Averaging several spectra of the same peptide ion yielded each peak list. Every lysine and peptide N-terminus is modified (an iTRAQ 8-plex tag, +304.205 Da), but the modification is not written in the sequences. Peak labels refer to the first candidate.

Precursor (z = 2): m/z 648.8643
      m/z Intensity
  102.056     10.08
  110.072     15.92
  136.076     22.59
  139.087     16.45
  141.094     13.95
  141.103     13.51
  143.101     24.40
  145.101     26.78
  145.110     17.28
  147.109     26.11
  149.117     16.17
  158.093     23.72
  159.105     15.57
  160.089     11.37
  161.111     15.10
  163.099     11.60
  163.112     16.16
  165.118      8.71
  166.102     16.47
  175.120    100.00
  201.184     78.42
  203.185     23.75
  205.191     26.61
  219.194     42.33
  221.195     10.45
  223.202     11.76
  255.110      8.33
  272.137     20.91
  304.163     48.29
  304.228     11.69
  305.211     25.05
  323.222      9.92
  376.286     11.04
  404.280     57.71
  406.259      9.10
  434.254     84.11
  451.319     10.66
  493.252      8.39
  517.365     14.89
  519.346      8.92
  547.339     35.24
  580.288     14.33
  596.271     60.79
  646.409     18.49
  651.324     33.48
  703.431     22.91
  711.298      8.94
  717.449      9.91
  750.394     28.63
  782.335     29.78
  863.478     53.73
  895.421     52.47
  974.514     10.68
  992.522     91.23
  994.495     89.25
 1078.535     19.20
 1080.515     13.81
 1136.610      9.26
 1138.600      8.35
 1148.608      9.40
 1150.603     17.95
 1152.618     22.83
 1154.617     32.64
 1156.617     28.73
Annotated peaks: imm(E) 102.056 | y1-NH3 158.093 | y1 175.120 | y2-NH3 272.137 | intact tag 305.211 | a1 406.259 | b1 434.254 | y4 493.252 | a2 519.346 | b2 547.339 | y5 580.288 | b3 646.409 | y6 651.324 | b4 717.449 | y7 750.394 | y8 863.478
What it could be:
1. ELVASGFNR	99%
Mods: only the fixed ones | Elemental formula: C50[13C]7H93N16[15N]O17 | Explained intensity: 29% | Backbone bonds with an ion: 6 of 8 | Source protein: Dihydroorotase (pyrC, P05020) | Organism: Escherichia coli

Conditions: Derived from Escherichia coli. The fragments were produced by HCD.